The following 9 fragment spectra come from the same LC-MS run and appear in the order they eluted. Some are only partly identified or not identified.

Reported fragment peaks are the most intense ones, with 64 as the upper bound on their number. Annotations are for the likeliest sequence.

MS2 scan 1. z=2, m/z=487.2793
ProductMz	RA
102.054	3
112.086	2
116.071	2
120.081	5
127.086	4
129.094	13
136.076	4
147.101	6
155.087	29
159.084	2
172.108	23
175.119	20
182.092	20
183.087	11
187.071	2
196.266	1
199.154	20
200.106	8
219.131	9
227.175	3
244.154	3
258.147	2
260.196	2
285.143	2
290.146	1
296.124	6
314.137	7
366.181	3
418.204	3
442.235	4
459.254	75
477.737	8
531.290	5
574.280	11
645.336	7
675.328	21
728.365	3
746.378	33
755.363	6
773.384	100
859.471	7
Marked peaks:
112.09 imm. R-17
175.12 y1
227.18 b2
290.15 y2
418.20 y3
531.29 y4
645.34 y5
728.37 y6-18
746.38 y6
859.47 y7
Best candidate: LLTNIQDR at M+1
Probability correct: 99%

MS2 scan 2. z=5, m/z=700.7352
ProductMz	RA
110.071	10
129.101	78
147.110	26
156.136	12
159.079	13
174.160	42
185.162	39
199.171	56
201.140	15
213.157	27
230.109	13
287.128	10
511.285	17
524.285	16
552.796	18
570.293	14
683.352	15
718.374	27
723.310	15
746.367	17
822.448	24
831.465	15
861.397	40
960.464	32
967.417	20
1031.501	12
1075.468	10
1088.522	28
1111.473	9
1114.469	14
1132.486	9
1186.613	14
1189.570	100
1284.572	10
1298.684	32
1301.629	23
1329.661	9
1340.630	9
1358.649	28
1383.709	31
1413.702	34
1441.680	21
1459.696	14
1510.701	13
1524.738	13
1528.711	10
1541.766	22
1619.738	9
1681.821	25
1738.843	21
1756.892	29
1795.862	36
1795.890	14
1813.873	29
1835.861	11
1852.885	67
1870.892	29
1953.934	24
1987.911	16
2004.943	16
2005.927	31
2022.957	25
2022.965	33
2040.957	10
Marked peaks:
110.07 imm. H
129.10 y1-18
1301.63 b12
1340.63 b13-18
1358.65 b13
1441.68 b14-18
1459.70 b14
1528.71 b15-18
1681.82 y15
1738.84 y16
1795.86 y17
1835.86 y18-17
1852.89 y18
1953.93 y19
2022.96 y20-18
2040.96 y20
Best candidate: LITHIHDGQGNDGTSTGGGGTQ(-nh3)DYFQRPTSGTLK
Probability correct: 15%
Close rivals: LITHIHDGQGNDGTSTGGGGTQDYFQ(-nh3)RPTSGTLK (prob. 15%); none of these (prob. 70%)
Localization is not certain.

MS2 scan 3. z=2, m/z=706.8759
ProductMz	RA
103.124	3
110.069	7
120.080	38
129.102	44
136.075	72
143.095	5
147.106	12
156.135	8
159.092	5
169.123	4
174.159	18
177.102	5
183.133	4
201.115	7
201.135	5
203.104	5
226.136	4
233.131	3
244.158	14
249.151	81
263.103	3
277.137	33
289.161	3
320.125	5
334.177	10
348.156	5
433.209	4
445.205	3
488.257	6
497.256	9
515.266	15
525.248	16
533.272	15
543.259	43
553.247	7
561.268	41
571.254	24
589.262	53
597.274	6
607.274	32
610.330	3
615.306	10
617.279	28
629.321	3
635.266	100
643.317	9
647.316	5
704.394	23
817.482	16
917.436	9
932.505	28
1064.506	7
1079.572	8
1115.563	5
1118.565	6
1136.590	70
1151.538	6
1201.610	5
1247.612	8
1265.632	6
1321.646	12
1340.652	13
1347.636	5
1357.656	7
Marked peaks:
120.08 imm. F
129.10 y1-18
136.08 imm. Y
320.13 internal GFD
334.18 b3
433.21 internal LGFD
445.21 internal STQQ
704.39 y6
817.48 y7
932.51 y8
1079.57 y9
1136.59 y10
Best candidate: YLGFDLSTQQLK
Probability correct: 80%
Close rivals: none of these (prob. 20%)

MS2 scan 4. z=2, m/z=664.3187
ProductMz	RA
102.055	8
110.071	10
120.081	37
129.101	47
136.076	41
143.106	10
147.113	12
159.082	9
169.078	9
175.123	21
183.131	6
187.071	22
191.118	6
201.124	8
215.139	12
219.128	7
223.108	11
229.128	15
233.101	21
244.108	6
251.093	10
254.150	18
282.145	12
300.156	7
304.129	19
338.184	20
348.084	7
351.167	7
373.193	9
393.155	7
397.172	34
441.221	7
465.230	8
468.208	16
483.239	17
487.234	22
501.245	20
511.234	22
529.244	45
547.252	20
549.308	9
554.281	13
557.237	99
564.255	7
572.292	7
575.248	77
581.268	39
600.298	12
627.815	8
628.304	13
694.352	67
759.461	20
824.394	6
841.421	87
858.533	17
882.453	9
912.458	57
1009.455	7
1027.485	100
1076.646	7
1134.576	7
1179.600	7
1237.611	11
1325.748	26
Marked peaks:
102.06 a1
120.08 imm. F
136.08 imm. Y
187.07 b2
282.15 b3-18
300.16 b3
338.18 y2
397.17 b4-18
468.21 b5-18
581.27 y4
694.35 y5
824.39 y6-17
841.42 y6
912.46 y7
1027.49 y8
Best candidate: EGIDAFLNEYR at M+1
Probability correct: 99%

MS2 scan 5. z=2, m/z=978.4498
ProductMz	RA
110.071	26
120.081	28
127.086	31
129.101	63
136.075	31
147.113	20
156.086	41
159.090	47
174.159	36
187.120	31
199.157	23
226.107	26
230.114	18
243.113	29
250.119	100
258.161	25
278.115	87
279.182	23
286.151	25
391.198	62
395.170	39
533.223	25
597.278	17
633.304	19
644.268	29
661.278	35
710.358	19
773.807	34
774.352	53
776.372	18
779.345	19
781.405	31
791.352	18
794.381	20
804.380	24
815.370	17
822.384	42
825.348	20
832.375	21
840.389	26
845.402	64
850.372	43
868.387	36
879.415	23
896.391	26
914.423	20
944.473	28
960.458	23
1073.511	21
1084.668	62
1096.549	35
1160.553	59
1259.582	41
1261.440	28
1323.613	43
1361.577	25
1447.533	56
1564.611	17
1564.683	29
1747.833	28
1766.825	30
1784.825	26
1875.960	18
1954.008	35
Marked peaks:
110.07 imm. H
136.08 imm. Y
250.12 a2
278.12 b2
391.20 b3
533.22 y4
633.30 b5
661.28 y5
779.35 b6-17
781.41 y7-64
845.40 y7
944.47 y8
1073.51 y9
1096.55 y10-64
1160.55 y10
1323.61 y11
Best candidate: NYINQYSEVAIQM(ox)VMH
Probability correct: 50%
Close rivals: NYINQYSEVAIQMVM(ox)H (prob. 50%)
Localization is not certain.

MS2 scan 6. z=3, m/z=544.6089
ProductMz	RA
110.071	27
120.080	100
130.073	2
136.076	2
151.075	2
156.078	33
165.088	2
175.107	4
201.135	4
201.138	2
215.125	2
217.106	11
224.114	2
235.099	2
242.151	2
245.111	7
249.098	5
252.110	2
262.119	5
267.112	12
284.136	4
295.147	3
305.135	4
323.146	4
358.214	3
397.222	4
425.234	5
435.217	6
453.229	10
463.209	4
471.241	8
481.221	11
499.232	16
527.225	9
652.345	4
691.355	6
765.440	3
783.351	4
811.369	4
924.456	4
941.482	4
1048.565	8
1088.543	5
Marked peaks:
110.07 imm. H
120.08 imm. F
156.08 y1
224.11 internal NH-28
242.15 internal IQ
252.11 internal NH
262.12 b2
267.11 y2-17
284.14 y2
295.15 internal FF
323.15 internal ANH
358.21 internal PFL
397.22 y3
471.24 b8(2+)
691.36 y5
765.44 internal PFLFFI
1048.57 y8
1088.54 b9
Best candidate: FNANHPFLFFIQH
Probability correct: 99%

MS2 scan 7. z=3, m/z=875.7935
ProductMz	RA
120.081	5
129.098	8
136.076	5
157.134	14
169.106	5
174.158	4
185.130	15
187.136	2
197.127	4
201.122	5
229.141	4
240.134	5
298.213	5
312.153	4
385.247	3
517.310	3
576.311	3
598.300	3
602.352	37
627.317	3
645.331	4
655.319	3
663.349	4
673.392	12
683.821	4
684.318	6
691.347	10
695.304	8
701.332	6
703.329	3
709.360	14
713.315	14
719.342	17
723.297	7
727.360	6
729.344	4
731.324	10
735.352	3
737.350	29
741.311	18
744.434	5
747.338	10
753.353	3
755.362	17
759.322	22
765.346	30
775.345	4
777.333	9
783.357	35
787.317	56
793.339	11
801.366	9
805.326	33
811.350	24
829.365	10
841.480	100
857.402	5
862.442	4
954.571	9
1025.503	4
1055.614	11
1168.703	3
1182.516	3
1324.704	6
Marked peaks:
120.08 imm. F
136.08 imm. Y
157.13 a2
185.13 b2
240.13 internal PAA
298.21 b3
385.25 b4
602.35 y6
673.39 y7
744.43 y8
841.48 y9
862.44 b9
954.57 y10
1025.50 b10
1055.61 y11
1168.70 y12
Best candidate: AIISGSADFYSNTGALTLPAAPGSLTK at M+2
Probability correct: 85%
Close rivals: none of these (prob. 15%)

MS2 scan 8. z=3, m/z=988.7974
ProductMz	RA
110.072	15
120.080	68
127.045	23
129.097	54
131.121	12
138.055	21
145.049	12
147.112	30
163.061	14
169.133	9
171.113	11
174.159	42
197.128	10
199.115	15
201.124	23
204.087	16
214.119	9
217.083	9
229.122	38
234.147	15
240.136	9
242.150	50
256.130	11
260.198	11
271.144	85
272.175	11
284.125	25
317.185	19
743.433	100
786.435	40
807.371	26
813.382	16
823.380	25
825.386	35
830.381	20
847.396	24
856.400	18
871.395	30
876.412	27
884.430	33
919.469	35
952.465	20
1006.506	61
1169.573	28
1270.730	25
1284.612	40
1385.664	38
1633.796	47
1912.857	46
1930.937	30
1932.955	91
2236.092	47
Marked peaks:
120.08 imm. F
147.11 y1
234.15 y2
242.15 b2
813.38 b6
884.43 b7
919.47 y8
1006.51 y9
1169.57 y10
1284.61 y11
1385.66 y12
Best candidate: LQYFFNAVNNFGYTDYSSEQLDLSK at M+1
Probability correct: 85%
Close rivals: none of these (prob. 15%)

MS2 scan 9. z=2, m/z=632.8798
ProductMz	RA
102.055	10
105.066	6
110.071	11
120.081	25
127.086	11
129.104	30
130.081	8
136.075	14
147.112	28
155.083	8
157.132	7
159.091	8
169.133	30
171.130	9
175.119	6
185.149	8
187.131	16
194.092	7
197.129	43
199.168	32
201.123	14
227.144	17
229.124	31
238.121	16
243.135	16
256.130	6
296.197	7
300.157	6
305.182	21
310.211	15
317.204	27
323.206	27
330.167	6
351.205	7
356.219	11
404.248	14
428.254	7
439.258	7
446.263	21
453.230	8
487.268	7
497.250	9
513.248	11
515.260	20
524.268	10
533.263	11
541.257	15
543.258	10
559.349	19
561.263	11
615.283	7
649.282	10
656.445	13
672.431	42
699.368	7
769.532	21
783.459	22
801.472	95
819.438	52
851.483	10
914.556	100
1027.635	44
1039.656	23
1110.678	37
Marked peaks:
102.06 imm. E
127.09 a2
129.10 y1-18
147.11 y1
155.08 b2
238.12 b3
300.16 internal LEG
310.21 internal T(-h2o)LI
323.21 a4
351.21 b4
356.22 internal LIE
428.25 y4-18
439.26 internal T(-h2o)LIE
446.26 y4
559.35 y5
672.43 y6
783.46 y7-18
801.47 y7
914.56 y8
1027.64 y9
1110.68 y10
Best candidate: GPT(-h2o)LIELLEGLK
Probability correct: 85%
Close rivals: none of these (prob. 15%)

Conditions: Digestion enzyme: trypsin.